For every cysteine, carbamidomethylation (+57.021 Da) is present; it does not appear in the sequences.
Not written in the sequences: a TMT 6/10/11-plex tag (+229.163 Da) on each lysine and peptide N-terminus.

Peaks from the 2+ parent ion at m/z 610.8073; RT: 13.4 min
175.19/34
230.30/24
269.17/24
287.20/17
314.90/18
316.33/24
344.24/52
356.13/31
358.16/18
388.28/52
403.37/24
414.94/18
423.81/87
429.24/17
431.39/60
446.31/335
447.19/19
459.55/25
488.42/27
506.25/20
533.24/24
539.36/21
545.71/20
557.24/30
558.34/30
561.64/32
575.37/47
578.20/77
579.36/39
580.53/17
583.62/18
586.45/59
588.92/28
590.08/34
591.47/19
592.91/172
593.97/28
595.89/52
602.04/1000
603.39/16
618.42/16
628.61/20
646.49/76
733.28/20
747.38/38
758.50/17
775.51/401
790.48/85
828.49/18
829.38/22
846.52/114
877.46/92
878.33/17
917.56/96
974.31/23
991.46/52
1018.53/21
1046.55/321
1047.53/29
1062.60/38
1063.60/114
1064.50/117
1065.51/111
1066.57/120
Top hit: NSGSAEAAER
Certainty: secure, 99%
Elemental formula: C45[13C]4H82N15[15N]O20 | Intensity explained: 59% | Backbone bonds with an ion: 7 of 9 | Protein: DnaJ homolog subfamily C member 30, mitochondrial (DNAJC30, Q96LL9) | Organism: Homo sapiens
Peak annotations:
175.19  y(1)
316.33  a(1)
344.24  b(1)
403.37  a(2)
431.39  b(2)
446.31  y(4)
447.19  y(4) isotope
488.42  b(3)
602.04  precursor-H2O++
775.51  b(6)
790.48  y(8)
828.49  b(7)-H2O
846.52  b(7)
877.46  y(9)
878.33  y(9) isotope
917.56  b(8)
1046.55  b(9)
1047.53  b(9) isotope

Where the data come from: In terms of species, the sample is from Homo sapiens. Proteins were subjected to digestion with trypsin. Instrument: Orbitrap Fusion Lumos, CID. Fragment tolerance: 0.5 m/z.